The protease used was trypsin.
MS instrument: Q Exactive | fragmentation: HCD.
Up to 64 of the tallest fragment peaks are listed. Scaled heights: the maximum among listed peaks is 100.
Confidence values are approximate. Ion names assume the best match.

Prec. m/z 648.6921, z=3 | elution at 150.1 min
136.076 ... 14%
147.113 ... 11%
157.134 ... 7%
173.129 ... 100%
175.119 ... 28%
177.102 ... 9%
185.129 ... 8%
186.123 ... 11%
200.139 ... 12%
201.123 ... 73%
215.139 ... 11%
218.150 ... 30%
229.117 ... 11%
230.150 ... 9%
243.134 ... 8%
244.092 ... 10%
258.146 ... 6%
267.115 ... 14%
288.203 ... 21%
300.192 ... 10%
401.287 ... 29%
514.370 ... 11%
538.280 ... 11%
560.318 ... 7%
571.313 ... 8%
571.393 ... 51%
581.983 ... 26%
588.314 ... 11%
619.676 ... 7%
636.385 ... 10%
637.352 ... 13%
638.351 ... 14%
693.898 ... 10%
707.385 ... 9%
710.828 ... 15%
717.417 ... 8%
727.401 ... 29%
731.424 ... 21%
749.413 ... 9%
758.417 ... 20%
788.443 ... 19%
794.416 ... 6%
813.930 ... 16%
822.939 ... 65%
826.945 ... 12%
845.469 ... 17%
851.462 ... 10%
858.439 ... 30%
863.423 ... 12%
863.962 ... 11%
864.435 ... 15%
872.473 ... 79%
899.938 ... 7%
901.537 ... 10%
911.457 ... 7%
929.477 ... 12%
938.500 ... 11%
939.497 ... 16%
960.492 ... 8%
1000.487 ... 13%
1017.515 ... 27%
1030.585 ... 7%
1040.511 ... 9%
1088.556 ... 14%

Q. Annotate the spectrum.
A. 147.113 -> y1, 218.150 -> y2, 717.417 -> y6, 901.537 -> y8, 1030.585 -> y9, 636.385 -> y11 2+, 693.898 -> y12 2+, 758.417 -> y13 2+, 822.939 -> y14 2+, 872.473 -> y15 2+, 581.983 -> y15 3+, 619.676 -> y16 3+, 201.123 -> b2, 300.192 -> b3, 863.962 -> b15 2+, 200.139 -> y2-H2O, 571.313 -> y5-H2O, 749.413 -> y13-H2O 2+, 813.930 -> y14-H2O 2+, 173.129 -> a2, 157.134 -> internal-LA-CO, 185.129 -> internal-LA, 215.139 -> internal-LE-CO, 229.117 -> internal-VE, 230.150 -> internal-KE-CO, 243.134 -> internal-LE, 258.146 -> internal-KE

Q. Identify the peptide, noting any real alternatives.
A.
- SLVEEDKLELAKELEAK (99%)